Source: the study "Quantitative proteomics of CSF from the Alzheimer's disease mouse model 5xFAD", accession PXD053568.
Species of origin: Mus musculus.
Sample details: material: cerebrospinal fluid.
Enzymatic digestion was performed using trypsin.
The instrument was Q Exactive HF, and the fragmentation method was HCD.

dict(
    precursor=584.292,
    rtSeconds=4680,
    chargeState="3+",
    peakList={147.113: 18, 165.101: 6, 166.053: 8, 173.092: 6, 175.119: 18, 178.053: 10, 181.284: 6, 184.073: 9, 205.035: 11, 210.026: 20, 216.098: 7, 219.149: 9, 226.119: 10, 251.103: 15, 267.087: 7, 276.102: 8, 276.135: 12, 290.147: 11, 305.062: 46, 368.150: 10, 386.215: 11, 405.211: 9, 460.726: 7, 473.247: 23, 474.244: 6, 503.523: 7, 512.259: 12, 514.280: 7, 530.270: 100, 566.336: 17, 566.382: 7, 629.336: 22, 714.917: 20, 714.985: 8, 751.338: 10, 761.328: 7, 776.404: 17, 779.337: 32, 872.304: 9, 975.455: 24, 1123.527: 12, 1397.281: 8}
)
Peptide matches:
- DYLSHYPVFVGSGPGR: 99%
Modified residues: none
Formula: C81H115N21O23
Monoisotopic mass: 1749.8475 Da
Matched intensity: 48%
Cleavages seen: 8 of 15
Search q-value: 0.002
Protein match: Semaphorin-6B (Sema6b, O54951)
Organism: Mus musculus
Observed mass: 1749.854 Da
Order not shown by the fragments: D1-Y6, P7-V8, P14-G15
Annotation: y3^2 = 165.101, y1 = 175.119, a2 = 251.103, y4 = 386.215, y5 = 473.247, y6-H2O = 512.259, y6 = 530.270, y7 = 629.336, a6 = 751.338, b6-H2O = 761.328, y8 = 776.404, b6 = 779.337, b8 = 975.455